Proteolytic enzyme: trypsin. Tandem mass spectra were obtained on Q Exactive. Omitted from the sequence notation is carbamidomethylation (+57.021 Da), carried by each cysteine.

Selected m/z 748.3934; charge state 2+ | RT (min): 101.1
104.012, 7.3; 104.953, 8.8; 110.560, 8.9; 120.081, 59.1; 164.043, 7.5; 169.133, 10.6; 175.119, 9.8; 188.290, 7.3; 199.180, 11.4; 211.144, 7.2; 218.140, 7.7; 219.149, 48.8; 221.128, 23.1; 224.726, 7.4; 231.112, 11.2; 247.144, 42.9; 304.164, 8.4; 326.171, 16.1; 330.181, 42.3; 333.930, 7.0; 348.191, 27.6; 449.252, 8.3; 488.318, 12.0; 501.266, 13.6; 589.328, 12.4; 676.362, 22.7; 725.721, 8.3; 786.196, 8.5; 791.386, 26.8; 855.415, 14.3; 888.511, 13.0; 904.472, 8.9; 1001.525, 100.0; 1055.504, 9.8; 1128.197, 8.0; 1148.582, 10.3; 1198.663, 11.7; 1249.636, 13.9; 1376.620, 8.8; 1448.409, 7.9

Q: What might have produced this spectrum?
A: VFTFPLDSGTANVK (confidence 99%)

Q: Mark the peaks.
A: 120.08 immonium F, 211.14 internal PL, 219.15 a2, 247.14 b2, 326.17 internal PLD, 330.18 b3-18, 348.19 b3, 501.27 y10^2, 589.33 y6, 676.36 y7, 791.39 y8, 904.47 y9, 1001.53 y10, 1148.58 y11, 1249.64 y12

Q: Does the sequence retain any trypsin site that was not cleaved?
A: None present.